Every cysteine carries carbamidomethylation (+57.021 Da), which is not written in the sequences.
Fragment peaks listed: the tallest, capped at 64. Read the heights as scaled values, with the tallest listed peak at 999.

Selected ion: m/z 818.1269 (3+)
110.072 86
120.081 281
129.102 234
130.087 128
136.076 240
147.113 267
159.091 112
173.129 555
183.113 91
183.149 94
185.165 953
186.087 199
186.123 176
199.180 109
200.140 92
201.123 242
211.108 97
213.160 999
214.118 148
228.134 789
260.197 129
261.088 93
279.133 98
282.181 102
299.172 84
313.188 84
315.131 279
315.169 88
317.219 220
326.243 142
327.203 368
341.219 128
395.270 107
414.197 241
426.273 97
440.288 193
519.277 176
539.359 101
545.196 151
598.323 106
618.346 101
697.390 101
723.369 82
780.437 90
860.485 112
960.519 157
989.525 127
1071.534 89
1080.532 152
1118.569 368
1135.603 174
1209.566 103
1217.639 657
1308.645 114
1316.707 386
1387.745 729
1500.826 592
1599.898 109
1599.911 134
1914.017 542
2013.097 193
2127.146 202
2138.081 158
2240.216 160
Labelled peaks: y1 +K at 147.113; y2 +L at 260.197; y3 +G at 317.219; y5 +SN(+0.98) at 519.277; y6 +V at 618.346; y8 +NK at 860.485; y9 +E at 989.525; y10 +E at 1118.569; y11 +V at 1217.639; y12 +V at 1316.707; y13 +A at 1387.745; y14 +I at 1500.826; y15 +V at 1599.898; y18 +GQE at 1914.017; y19 +V at 2013.097; y20 +N at 2127.146; y21 +L at 2240.216; b2 +VL at 213.160; b3 +L at 326.243; b4 +N at 440.288; b5 +V at 539.359; y1-H2O at 129.102; y1-NH3 at 130.087; a2 at 185.165; int(GQ) at 186.087; int(NV-CO) at 186.123; int(LN-CO) at 200.140; int(NV) at 214.118; int(LN) at 228.134; int(GQE) at 315.131; int(LNV) at 327.203; int(LLN) at 341.219; int(VGQE) at 414.197
Proposed peptide: VLLNVGQEVIAVVEENKVSN(+0.98)GLK (prob. 98%)
Elemental formula: C108H186N28O36; Calculated monoisotopic mass: 2451.3585 Da; Explained intensity: 71%; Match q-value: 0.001

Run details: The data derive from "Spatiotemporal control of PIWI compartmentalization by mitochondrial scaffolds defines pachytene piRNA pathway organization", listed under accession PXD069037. The sample material stems from Mus musculus. Sample details: material: testis; genotype: wild type; time: adult; extract: immunoprecipitate. enzyme=trypsin. The instrument in this experiment was Q Exactive. Where isotope peaks gave a fragment's charge, it was converted to its singly charged m/z.